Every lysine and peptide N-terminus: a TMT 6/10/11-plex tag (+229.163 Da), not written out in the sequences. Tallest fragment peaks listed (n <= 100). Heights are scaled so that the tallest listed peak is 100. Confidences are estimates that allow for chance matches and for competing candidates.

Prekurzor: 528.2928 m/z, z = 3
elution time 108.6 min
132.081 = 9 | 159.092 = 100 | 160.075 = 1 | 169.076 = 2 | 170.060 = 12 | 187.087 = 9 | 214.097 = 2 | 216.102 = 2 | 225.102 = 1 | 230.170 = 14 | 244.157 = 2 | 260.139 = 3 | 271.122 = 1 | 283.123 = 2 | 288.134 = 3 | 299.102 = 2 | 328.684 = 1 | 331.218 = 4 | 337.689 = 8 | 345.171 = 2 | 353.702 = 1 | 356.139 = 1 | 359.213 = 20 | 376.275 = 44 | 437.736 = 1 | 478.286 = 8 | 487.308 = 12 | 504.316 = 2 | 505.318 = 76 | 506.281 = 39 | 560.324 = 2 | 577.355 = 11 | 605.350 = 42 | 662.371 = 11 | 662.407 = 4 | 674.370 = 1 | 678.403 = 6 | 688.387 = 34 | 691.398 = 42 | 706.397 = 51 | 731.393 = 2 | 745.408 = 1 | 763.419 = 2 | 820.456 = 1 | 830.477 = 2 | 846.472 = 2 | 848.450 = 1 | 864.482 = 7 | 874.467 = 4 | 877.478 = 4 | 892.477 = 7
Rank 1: EFVTWWEK (99%)
Elemental formula: C72[13C]8H113N13[15N]2O18
Calculated monoisotopic mass: 1581.8597 Da
Precursor error: -2.0 ppm
From protein: NADH dehydrogenase [ubiquinone] 1 beta subcomplex subunit 9 (ND-B22, Q9VJZ4)
Precursor neutral mass: 1581.857 Da
Order not shown by the fragments: none
Peak annotations:
Imm-W	159.09
whole tag	230.17
y(2)-H2O^2+	244.16
internal TW-CO	260.14
internal TW	288.13
a(1)	331.22
y(3)-NH3^2+	337.69
b(1)	359.21
y(1)	376.28
a(2)	478.29
y(2)-H2O	487.31
y(2)	505.32
b(2)	506.28
a(3)	577.36
b(3)	605.35
y(3)-NH3	674.37
a(4)	678.40
b(4)-H2O	688.39
y(3)	691.40
b(4)	706.40
a(5)	864.48
b(5)-H2O	874.47
y(4)	877.48
b(5)	892.48

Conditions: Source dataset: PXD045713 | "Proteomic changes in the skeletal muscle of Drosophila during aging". This one is from Drosophila melanogaster. Sample conditions: run type: fraction series; strain: w1118; material: thorax (skeletal muscle), male; mixed conditions: age 1 week and 8 weeks; fraction: 2. The proteins underwent trypsin digestion. Instrument: Orbitrap Fusion, HCD.